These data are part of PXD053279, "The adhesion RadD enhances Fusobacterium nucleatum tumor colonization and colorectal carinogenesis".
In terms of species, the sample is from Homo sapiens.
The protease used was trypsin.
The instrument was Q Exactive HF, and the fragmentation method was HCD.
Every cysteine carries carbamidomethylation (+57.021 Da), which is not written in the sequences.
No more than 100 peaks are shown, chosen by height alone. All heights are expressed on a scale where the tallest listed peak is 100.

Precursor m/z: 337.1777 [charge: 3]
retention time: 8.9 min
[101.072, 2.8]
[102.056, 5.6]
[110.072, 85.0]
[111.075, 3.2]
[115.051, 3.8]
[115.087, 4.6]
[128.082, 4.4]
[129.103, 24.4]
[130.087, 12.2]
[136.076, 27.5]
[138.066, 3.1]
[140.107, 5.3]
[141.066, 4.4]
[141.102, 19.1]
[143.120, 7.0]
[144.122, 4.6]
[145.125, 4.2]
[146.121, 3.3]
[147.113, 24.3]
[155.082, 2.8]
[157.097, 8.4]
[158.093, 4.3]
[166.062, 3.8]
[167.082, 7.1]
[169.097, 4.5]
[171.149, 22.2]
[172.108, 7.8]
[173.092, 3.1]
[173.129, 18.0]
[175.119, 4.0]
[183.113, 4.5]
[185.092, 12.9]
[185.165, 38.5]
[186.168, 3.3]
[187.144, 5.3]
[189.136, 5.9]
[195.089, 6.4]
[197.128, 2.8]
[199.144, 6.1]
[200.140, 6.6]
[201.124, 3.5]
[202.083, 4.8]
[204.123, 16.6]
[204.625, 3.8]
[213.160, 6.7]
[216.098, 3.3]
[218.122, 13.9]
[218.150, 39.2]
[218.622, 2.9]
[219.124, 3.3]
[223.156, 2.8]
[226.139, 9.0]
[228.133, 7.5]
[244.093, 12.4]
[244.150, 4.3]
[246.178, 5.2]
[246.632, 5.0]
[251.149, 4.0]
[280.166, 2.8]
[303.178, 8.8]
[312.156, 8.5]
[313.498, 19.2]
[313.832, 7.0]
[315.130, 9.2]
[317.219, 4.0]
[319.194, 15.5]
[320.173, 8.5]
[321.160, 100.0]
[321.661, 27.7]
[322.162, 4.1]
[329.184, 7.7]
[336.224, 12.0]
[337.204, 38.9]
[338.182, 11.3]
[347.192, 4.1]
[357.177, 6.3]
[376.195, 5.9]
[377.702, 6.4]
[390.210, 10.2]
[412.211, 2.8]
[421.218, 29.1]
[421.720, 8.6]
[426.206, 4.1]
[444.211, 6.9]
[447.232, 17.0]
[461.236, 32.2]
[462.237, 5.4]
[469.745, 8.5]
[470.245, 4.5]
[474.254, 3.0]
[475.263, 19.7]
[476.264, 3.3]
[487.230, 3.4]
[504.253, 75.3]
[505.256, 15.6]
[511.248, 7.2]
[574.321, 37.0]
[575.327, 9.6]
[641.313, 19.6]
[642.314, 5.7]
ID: APTVHEMPK
Posterior probability: 65%
Could also be: none close
Measured neutral mass: 1008.511 Da
Assignments: y1+ = 147.113 | y4+ = 504.253 | y5+ = 641.313 | y5++ = 321.160 | y7++ = 421.218 | y8++ = 469.745 | y8+++ = 313.498 | b2+ = 169.097 | y1-H2O+ = 129.103 | y1-NH3+ = 130.087 | y4-NH3+ = 487.230 | y5-H2O++ = 312.156 | y7-H2O++ = 412.211 | y8-NH3++ = 461.236 | a2+ = 141.102 | internal TVH-H2O = 320.173 | internal TVH = 338.182 | E immonium = 102.056 | H immonium = 110.072 | H immonium isotope = 111.075 | y8+++ isotope = 313.832 | y5++ isotope = 321.661 | y5++ 2nd isotope = 322.162 | y7++ isotope = 421.720 | y8++ isotope = 470.245 | y4+ isotope = 505.256 | y5+ isotope = 642.314